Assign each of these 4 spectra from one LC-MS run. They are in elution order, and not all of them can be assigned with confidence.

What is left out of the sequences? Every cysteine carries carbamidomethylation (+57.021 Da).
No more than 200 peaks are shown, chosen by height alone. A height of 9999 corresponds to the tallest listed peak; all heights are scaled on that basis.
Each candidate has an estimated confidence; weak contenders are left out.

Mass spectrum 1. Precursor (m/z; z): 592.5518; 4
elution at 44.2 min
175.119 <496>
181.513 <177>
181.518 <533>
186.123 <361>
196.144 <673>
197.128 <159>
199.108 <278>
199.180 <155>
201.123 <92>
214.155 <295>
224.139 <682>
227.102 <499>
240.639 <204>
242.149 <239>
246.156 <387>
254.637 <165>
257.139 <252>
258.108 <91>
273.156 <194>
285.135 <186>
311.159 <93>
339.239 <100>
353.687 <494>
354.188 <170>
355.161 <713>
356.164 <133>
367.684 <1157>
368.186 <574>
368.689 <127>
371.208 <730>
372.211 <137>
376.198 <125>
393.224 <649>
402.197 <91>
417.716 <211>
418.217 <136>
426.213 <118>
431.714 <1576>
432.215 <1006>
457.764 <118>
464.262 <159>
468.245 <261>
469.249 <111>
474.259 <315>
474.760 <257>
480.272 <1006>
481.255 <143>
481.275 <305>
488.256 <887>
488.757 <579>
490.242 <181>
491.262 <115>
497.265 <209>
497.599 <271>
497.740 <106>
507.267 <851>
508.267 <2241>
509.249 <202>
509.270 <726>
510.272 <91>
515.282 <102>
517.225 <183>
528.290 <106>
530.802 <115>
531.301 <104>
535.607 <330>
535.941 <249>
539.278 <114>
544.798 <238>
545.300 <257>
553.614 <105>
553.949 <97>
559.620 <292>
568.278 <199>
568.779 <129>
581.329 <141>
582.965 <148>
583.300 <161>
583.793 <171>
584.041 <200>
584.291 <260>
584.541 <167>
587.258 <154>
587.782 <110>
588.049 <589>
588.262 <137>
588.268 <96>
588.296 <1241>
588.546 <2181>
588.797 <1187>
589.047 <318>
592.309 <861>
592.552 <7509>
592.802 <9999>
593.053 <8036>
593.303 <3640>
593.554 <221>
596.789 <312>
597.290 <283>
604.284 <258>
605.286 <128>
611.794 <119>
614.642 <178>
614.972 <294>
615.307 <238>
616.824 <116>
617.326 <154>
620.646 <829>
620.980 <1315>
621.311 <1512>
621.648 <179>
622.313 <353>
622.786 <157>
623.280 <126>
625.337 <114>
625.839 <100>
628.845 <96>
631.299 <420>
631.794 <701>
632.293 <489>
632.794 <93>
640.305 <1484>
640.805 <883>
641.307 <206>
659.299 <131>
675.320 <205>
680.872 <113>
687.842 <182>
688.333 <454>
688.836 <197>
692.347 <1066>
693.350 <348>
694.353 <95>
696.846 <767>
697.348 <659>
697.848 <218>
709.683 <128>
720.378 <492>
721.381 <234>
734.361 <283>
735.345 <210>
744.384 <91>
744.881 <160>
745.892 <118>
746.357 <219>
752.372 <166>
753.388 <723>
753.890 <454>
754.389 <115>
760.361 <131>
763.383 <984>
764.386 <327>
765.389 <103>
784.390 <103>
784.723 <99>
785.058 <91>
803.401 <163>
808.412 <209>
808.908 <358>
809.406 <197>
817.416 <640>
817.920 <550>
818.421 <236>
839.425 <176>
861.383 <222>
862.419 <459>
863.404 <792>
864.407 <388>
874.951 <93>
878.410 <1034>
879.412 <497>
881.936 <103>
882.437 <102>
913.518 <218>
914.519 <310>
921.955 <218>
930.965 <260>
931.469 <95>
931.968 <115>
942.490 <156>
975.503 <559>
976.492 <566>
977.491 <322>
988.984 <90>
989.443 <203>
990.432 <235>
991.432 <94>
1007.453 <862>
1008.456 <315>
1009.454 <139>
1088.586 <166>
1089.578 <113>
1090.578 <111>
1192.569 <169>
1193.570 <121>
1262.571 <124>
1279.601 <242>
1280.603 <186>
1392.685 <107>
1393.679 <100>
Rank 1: unidentified

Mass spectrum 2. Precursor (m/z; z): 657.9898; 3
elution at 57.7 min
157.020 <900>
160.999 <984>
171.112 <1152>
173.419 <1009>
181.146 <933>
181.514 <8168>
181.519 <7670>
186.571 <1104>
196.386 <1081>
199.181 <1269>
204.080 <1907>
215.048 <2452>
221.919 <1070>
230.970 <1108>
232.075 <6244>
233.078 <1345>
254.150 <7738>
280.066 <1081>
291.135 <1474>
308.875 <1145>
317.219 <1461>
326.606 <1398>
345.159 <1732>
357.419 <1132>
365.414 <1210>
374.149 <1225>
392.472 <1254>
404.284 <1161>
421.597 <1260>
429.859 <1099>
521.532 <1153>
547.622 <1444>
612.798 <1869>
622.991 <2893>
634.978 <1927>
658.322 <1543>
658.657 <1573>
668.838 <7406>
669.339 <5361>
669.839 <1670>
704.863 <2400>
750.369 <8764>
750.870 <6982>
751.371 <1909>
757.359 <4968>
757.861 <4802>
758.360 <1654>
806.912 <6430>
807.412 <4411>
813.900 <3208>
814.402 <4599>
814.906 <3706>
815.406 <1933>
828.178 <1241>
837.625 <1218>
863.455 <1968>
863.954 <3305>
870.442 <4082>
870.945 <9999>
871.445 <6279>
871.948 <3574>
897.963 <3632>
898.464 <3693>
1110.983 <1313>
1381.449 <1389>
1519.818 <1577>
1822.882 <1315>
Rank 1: none found

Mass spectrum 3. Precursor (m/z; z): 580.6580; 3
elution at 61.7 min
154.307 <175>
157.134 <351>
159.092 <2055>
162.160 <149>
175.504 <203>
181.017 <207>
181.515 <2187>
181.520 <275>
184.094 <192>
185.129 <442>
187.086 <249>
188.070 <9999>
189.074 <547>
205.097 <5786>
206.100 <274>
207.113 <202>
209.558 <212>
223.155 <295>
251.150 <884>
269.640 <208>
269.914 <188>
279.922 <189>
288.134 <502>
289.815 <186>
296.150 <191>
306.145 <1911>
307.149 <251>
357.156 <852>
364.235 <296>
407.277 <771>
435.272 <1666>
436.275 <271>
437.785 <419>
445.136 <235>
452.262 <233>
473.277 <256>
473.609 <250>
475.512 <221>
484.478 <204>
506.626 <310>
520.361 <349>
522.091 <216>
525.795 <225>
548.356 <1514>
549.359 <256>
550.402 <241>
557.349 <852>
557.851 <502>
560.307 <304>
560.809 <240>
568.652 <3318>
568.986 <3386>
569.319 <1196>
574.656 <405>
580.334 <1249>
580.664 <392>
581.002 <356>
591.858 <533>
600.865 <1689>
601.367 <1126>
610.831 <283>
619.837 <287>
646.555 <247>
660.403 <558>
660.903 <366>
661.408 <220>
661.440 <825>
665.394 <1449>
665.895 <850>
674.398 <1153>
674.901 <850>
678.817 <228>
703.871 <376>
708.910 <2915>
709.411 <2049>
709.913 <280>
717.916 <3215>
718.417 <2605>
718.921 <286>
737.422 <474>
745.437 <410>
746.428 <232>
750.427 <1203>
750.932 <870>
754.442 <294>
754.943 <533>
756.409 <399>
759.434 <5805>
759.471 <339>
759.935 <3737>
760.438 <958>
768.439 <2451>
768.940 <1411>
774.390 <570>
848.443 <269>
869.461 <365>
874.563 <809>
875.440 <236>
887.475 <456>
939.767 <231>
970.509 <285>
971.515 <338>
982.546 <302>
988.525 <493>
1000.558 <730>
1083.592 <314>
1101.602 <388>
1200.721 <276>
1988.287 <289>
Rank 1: unknown

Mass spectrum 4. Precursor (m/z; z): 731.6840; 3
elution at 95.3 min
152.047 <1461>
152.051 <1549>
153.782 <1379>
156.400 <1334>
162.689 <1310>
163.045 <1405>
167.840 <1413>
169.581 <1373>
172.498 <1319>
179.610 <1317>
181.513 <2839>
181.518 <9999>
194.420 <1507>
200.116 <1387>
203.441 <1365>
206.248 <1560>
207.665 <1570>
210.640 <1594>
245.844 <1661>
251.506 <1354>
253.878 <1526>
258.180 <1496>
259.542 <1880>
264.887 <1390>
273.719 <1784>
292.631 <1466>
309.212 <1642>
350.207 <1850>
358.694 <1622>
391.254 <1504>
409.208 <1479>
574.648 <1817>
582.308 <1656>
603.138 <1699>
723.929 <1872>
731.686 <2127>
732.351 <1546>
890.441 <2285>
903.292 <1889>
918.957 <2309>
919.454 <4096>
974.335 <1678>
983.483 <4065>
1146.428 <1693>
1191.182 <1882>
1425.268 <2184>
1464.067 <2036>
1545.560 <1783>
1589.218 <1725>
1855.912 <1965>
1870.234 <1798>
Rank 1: no confident match

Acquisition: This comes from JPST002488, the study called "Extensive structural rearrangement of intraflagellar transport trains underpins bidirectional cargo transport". Taxonomy: Chlamydomonas reinhardtii. The study determines the structure of retrograde intraflagellar transport trains in Chlamydomonas cilia using cryo-electron tomography and in situ cross-linking mass spectrometry. Cilia from a temperature-sensitive dynein-2 mutant, shifted to the restrictive temperature to enrich retrograde trains, were cross-linked with DSSO during deciliation. Size-exclusion fractions of the digest were analysed by LC-MS in two independent preparations. Recorded for this sample: strain: CC-4422 (dhc1b-3, mt+); genotype: dhc1b-3 temperature-sensitive dynein-2 heavy chain mutant; material: cilia; treatment: 34 °C for 10 hours, in situ DSSO cross-linking; medium: Tris-acetate-phosphate (TAP); extract: DSSO cross-linked peptides, size exclusion chromatography fraction; fraction: SEC C4. Enzymatic digestion was performed using trypsin. For these measurements the instrument was Orbitrap Eclipse.